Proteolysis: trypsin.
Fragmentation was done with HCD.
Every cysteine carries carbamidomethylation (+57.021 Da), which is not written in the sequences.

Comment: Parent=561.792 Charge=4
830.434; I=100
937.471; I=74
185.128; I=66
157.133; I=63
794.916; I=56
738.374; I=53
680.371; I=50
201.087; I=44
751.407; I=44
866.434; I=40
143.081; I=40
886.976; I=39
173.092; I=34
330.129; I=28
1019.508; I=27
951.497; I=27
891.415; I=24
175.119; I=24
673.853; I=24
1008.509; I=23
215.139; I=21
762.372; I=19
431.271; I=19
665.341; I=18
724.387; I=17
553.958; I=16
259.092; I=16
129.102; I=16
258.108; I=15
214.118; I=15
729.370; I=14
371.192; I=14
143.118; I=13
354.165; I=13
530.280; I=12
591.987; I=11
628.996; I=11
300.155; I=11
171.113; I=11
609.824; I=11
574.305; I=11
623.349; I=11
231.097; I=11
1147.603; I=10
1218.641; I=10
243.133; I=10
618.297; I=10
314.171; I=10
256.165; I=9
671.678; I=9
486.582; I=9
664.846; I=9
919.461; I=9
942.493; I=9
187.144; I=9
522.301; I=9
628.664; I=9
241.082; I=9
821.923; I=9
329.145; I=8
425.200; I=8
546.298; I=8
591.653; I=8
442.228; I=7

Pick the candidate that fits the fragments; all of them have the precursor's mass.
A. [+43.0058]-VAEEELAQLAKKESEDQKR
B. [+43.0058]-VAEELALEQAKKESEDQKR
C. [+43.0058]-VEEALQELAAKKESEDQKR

Answer: B
How many b and y ions does each candidate match? 15 for A, 21 for B and 15 for C.

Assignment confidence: 99%
Fragment ions:
- y1, 175.119
- y3, 431.271
- y4, 546.298
- y6, 762.372
- y7, 891.415
- y8, 1019.508
- y9, 1147.603
- y9++, 574.305
- y10, 1218.641
- y10++, 609.824
- y11++, 673.853
- y12++, 738.374
- y13++, 794.916
- y13+++, 530.280
- y14++, 830.434
- y14+++, 553.958
- y15++, 886.976
- y15+++, 591.653
- y16++, 951.497
- b1, 143.081
- b2, 214.118
- y11-H2O++, 664.846
- y11-NH3++, 665.341
- y12-H2O++, 729.370
- y14-NH3++, 821.923
- y16-H2O++, 942.493
- internal LA-CO, 157.133
- internal AE-CO, 173.092
- internal LA, 185.128
- internal AE, 201.087
- internal EL-CO, 215.139
- internal EE-CO, 231.097
- internal EE-H2O, 241.082
- internal EL, 243.133
- internal EQ, 258.108
- internal EE, 259.092
- internal ELA, 314.171
- internal EQA, 329.145
- internal AEE, 330.129
- internal LEQ, 371.192
- internal ALEQ, 442.228
- y15+++ isotope, 591.987